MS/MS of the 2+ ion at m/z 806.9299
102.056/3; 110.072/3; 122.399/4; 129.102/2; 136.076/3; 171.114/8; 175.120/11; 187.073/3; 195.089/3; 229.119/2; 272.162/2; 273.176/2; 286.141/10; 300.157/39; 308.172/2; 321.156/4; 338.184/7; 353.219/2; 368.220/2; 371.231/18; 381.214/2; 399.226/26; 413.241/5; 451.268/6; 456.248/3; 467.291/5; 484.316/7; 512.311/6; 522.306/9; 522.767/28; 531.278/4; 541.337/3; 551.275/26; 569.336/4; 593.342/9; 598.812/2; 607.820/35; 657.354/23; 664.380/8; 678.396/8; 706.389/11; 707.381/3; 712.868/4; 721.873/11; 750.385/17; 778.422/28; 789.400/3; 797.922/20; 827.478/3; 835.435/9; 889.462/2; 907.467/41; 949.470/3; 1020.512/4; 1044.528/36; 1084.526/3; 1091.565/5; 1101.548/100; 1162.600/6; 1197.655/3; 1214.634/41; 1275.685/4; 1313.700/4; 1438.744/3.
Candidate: LGEVLGHENAAALYR (firm, 99%)
Mods: none
Chemical formula: C71H113N21O22
Matched intensity: 93%
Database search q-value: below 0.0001
Neutral mass: 1611.845 Da
Order taken from the database: none
Fragment matches:
175.120 y1
338.184 y2
451.268 y3
522.306 y4
593.342 y5
664.380 y6
778.422 y7
907.467 y8
1044.528 y9
522.767 y9++
1101.548 y10
551.275 y10++
1214.634 y11
607.820 y11++
1313.700 y12
657.354 y12++
721.873 y13++
750.385 y14++
171.114 b2
300.157 b3
399.226 b4
512.311 b5
569.336 b6
706.389 b7
835.435 b8
949.470 b9
1020.512 b10
1162.600 b12
1275.685 b13
1438.744 b14
321.156 y2-NH3
889.462 y8-H2O
1084.526 y10-NH3
598.812 y11-H2O++
712.868 y13-H2O++
381.214 b4-H2O
272.162 a3
371.231 a4
484.316 a5
541.337 a6
678.396 a7
797.922 p-H2O++
187.073 internal-GE
195.089 internal-GH
229.119 internal-EV
286.141 internal-GEV
308.172 internal-LGH
102.056 imm E
110.072 imm H
136.076 imm Y

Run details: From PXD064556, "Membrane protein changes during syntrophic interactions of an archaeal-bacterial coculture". The study's record names Nitratidesulfovibrio vulgaris str. Hildenborough and Methanococcus maripaludis S2. Proteins were proteolysed with trypsin. Instrument = Orbitrap Exploris 480; fragmentation = HCD.